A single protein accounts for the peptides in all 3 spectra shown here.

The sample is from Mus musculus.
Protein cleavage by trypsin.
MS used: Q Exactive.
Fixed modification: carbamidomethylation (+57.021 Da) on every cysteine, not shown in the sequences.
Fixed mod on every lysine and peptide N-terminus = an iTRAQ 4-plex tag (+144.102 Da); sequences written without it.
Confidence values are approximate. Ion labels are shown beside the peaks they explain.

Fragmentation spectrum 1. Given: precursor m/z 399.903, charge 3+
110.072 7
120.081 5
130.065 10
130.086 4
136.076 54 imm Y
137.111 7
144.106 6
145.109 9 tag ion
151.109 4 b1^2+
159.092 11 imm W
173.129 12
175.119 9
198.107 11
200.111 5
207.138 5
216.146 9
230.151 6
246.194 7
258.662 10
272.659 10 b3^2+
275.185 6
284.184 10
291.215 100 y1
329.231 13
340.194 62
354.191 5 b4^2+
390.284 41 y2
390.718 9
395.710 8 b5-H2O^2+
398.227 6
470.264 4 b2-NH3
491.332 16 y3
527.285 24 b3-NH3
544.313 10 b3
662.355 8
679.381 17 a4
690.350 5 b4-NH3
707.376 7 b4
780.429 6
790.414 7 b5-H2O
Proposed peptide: RWGYTVK
Confidence: secure, 99%
Also possible: nothing close

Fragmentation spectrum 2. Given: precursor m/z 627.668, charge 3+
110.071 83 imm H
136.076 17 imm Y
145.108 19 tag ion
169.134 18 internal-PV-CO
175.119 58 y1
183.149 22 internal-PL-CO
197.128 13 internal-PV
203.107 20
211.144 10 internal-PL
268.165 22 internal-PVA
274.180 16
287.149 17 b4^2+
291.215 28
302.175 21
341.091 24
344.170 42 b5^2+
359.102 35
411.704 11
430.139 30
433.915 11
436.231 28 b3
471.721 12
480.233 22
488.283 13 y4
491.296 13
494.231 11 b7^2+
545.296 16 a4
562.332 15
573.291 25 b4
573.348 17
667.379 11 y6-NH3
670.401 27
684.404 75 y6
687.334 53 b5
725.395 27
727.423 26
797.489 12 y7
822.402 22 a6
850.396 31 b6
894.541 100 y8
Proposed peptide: YGAHNYHPLPVALER
Confidence: secure, 99%
Also possible: nothing close

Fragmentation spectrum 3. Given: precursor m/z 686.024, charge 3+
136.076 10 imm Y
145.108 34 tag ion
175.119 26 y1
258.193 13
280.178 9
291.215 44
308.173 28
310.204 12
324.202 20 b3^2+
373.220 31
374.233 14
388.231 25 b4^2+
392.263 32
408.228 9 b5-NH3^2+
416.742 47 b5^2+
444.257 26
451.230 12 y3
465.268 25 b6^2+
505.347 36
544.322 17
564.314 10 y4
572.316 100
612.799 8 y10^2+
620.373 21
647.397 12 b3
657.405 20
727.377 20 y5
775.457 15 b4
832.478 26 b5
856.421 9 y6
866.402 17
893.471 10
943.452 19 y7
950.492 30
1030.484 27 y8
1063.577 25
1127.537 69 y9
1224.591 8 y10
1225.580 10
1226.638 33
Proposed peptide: KTEQGPPSSEYIFER
Confidence: secure, 99%
Also possible: nothing close

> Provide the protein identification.
Ornithine aminotransferase, mitochondrial (Oat, P29758).

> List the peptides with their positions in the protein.
KTEQGPPSSEYIFER (32-46), YGAHNYHPLPVALER (50-64), RWGYTVK (155-161).

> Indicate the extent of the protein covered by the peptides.
37 of 439 residues (8%).